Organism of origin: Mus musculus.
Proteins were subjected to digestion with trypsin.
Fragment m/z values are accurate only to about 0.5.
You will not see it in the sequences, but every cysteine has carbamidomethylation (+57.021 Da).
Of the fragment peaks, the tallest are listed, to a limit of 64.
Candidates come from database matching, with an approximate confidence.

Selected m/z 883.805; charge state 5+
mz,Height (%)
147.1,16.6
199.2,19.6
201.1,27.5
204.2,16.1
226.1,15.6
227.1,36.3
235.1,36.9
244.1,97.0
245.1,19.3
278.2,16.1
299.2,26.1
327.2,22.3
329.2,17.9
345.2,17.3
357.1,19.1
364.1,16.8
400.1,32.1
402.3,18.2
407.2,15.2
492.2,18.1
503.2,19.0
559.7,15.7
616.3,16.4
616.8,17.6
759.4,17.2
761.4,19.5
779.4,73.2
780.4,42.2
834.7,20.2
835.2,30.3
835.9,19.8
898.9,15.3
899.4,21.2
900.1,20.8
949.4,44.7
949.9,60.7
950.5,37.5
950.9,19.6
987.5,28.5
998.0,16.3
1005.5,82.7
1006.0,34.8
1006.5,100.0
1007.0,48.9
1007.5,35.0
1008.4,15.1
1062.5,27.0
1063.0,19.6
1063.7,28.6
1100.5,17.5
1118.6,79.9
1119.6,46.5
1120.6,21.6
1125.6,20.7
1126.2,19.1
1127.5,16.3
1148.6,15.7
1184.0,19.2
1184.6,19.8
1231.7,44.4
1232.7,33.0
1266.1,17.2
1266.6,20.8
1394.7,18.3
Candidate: HPYFYAPELLYYAEQYNEILTQCCAEADKESCLTPK (prob. 0.99)
Backbone bonds with an ion: 17 of 35
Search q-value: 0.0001
From protein: Albumin (Alb, P07724)
Neutral mass: 4413.989 Da
What each peak is:
147.1	y(1)
226.1	y(2)-H2O
235.1	b(2)
244.1	y(2)
327.2	y(3)-H2O
345.2	y(3)
503.2	b(8) 2+
559.7	b(9) 2+
616.3	b(10) 2+
761.4	b(6)-H2O
779.4	b(6)
780.4	b(6) iso1
835.2	y(14) 2+
898.9	y(15) 2+
949.4	y(16) 2+
987.5	b(8)-H2O
1005.5	b(8)
1006.0	y(17) 2+
1062.5	y(18) 2+ or y(26) 3+
1118.6	b(9)
1119.6	b(9) iso1
1127.5	y(19) 2+
1148.6	y(10)
1184.0	y(20) 2+
1231.7	b(10)
1232.7	b(10) iso1
1266.6	b(31) 3+
1394.7	b(11)